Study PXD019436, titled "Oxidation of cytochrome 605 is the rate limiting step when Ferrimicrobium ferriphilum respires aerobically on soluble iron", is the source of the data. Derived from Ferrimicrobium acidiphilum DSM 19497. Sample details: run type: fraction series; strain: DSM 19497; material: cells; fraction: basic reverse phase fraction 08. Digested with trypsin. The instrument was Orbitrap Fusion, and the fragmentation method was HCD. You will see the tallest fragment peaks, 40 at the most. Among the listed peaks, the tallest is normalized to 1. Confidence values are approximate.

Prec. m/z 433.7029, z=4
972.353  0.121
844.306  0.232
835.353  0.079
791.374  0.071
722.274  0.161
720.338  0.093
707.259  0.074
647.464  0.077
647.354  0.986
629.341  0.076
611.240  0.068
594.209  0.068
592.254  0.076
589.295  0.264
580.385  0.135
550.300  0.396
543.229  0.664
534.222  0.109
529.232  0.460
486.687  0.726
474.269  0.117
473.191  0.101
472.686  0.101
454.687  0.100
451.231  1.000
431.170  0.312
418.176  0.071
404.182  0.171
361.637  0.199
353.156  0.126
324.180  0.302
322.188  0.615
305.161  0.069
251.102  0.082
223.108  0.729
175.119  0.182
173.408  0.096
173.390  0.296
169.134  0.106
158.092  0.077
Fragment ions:
451.231,y3
647.354,y5
223.108,a2
486.687,b8++
543.229,b9++
322.188,y2
550.300,y4
324.180,y5++
844.306,b7
175.119,y1
534.222,b9-H2O++
251.102,b2
158.092,y1-NH3
629.341,y5-H2O
305.161,y2-NH3
Rank 1: SYDM[Oxidation]GHHQLPVEFR
Estimated probability: 99%
Modifications: oxidation on M4; Chemical formula: C76H110N22O23S; Theoretical neutral mass: 1730.7835 Da; Precursor mass error: -0.6 ppm; Matched intensity: 64%; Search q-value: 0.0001; Source protein: Acyl-homoserine lactone acylase QuiP (quiP, A0A0D8FX35); Measured neutral mass: 1730.782 Da